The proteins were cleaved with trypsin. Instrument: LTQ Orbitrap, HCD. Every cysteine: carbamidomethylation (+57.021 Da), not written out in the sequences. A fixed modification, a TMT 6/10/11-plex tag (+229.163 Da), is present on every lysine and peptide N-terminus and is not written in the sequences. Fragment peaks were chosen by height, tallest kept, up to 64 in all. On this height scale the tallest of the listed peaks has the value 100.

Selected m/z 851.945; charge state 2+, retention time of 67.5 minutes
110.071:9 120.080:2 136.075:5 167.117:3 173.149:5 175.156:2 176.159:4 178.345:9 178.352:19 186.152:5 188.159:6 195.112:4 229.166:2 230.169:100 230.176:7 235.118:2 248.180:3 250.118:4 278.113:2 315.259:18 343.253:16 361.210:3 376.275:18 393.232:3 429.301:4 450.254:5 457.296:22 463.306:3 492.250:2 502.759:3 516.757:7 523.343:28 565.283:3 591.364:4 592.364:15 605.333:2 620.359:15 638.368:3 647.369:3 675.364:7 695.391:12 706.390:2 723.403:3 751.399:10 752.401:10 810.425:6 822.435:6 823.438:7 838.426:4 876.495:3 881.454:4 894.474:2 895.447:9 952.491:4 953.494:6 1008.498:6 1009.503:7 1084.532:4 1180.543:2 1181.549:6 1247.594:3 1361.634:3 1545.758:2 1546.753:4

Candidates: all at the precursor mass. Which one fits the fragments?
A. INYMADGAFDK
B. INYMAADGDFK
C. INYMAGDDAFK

The answer is INYMAADGDFK, option B. Series b and y, matched ions: 9 for A, 14 for B and 10 for C.

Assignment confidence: firm, 99%
Matched peaks: 376.275 y(1); 523.343 y(2); 638.368 y(3); 695.391 y(4); 810.425 y(5); 881.454 y(6); 952.491 y(7); 343.253 b(1); 457.296 b(2); 620.359 b(3); 751.399 b(4); 822.435 b(5); 1008.498 b(7); 1180.543 b(9); 315.259 a(1); 429.301 a(2); 592.364 a(3); 723.403 a(4); 120.080 imm(F); 136.075 imm(Y); 230.169 whole tag; 1009.503 b(7) isotope